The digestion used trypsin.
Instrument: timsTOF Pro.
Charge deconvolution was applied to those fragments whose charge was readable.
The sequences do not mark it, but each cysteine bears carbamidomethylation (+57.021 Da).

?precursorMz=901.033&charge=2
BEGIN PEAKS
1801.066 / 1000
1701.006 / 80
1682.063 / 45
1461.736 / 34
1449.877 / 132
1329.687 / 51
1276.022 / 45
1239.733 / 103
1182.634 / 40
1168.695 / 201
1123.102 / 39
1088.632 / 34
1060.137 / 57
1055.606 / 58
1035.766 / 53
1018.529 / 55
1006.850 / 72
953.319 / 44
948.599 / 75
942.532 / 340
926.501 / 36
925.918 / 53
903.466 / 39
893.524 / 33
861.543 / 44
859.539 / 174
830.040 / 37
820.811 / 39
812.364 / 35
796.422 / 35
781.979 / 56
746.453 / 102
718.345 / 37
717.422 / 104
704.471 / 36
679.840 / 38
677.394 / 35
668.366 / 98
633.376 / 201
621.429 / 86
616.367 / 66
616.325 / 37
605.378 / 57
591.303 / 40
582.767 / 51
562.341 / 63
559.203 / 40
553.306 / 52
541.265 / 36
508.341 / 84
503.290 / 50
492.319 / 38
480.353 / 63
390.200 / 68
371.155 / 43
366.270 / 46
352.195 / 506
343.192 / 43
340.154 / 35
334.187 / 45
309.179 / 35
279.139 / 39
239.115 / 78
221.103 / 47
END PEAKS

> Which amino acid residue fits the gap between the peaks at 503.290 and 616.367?
Delta = 113.077; match: leucine or isoleucine (L/I) (residue mass 113.084).

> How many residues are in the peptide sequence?
16 residues in total.

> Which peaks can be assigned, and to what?
221.103: b2-H2O, 239.115: b2, 334.187: b3-H2O, 352.195: b3, 390.200: y3, 503.290: y4, 562.341: b5, 605.378: a6, 616.367: y5, 633.376: b6, 668.366: int. PQTLLD, 717.422: y6, 746.453: b7, 781.979: y14²⁺, 859.539: b8, 942.532: y8, 1055.606: y9, 1168.695: y10, 1239.733: y11, 1449.877: y13, 1801.066: p

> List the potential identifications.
{"THLPLALLPQTLLDQK": "confident"}

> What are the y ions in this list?
y3, y4, y5, y6, y8, y9, y10, y11, y13 and y14.

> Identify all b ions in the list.
b2, b3, b5, b6, b7 and b8.

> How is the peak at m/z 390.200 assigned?
Identity of m/z 390.200: y3 - the last 3 residues (DQK), charge 1+.

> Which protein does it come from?
Sulfotransferase 1A1 (SULT1A1, P50225), residues 107 to 122 (not unique: other genes encoding it, 1).